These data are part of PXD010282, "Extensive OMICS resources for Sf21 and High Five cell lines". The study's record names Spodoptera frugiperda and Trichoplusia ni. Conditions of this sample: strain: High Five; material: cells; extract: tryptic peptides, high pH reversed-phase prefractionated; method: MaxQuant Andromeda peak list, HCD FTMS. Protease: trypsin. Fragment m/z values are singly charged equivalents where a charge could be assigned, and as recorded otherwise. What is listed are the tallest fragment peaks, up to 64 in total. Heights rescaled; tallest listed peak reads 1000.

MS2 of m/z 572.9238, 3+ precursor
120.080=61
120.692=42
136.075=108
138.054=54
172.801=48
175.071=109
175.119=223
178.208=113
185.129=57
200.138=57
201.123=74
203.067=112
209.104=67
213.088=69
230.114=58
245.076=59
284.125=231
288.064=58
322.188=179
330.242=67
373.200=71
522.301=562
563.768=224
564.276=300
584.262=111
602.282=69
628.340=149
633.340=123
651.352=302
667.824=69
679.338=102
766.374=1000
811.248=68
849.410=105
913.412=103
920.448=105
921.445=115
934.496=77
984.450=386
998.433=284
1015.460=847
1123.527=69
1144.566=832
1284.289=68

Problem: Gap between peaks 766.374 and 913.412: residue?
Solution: With a residue mass of 147.035, methionine (M) with oxidation matches the gap of 147.038.

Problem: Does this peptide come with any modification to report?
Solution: Yes. Modification list: oxidation on M9.

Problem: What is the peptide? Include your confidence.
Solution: DSVQTAMAM[Oxidation]DESLFR
Confidence: 0.99
Alternatives: none close

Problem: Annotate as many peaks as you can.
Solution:
| m/z | ion |
|---|---|
| 120.08 | F immonium |
| 175.07 | a2 |
| 175.12 | y1 |
| 201.12 | int. SL |
| 203.07 | b2 |
| 230.11 | int. QT |
| 245.08 | int. DE |
| 284.13 | b3-18 |
| 322.19 | y2 |
| 522.30 | y4 |
| 584.26 | b6-18 |
| 602.28 | b6 |
| 633.34 | y5-18 |
| 651.35 | y5 |
| 766.37 | y6 |
| 849.41 | y7-64 |
| 913.41 | y7 |
| 920.45 | y8-64 |
| 921.45 | y8-64 13C |
| 984.45 | y8 |

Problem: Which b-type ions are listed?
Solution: b2 and b6.

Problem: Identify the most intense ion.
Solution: The peak at m/z 766.374 is y6: the last 6 residues (DESLFR), charge 1+.

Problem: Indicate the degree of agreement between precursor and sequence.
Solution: Theory gives m/z 572.9238; the error is then +0.1 ppm.

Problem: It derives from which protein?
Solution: Polyadenylate-binding protein 2 (LOC118265747, A0A9R0CZF2, Spodoptera frugiperda), residues 149 to 163; the same sequence is also encoded elsewhere (other genes: 2).